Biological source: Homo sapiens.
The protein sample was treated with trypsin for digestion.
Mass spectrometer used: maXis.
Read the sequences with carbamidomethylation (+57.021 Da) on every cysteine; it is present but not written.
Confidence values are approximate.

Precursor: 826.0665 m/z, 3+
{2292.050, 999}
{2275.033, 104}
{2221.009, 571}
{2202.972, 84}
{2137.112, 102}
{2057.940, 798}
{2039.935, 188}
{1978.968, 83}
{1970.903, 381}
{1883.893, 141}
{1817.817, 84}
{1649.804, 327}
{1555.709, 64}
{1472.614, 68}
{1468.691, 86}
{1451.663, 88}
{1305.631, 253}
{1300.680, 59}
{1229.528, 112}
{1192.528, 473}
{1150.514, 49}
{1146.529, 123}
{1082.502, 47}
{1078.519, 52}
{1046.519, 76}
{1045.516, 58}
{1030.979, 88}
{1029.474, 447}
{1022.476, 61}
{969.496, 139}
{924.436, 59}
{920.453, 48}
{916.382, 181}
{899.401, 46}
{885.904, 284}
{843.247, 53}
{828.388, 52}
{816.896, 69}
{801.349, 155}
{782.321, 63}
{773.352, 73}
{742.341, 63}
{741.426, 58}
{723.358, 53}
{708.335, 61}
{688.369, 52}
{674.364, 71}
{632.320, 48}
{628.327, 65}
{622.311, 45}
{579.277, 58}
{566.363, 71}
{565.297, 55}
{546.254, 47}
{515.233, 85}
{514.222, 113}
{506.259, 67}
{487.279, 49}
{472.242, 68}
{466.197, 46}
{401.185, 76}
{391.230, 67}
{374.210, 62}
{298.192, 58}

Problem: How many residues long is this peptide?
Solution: It has 21 residues.

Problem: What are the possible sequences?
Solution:
#1 AIAYSSLSQSYLYIDWTDN[Deamidated]HK - good, 85%

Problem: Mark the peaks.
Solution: 401.19: y6++; 466.20: SQSY internal; 506.26: b5; 514.22: y4; 515.23: y8++; 688.37: b7-H2O; 801.35: y6; 885.90: y14++; 916.38: y7; 1029.47: y8; 1146.53: y19++; 1192.53: y9; 1305.63: y10; 1451.66: y11-NH3; 1468.69: y11; 1555.71: y12; 1883.89: y15; 1970.90: y16; 2039.94: y17-H2O; 2057.94: y17; 2202.97: y18-H2O; 2221.01: y18; 2275.03: y19-NH3; 2292.05: y19

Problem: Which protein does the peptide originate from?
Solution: Complement C5 (C5, P01031), residues 454 to 474.

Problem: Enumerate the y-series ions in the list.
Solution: y4, y6, y7, y8, y9, y10, y11, y12, y14, y15, y16, y17, y18 and y19.

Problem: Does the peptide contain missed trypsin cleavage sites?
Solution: No missed cleavages.

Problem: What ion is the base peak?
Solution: The signal at m/z 2292.050 corresponds to y19, namely the last 19 residues (AYSSLSQSYLYIDWTDNHK), charge 1+.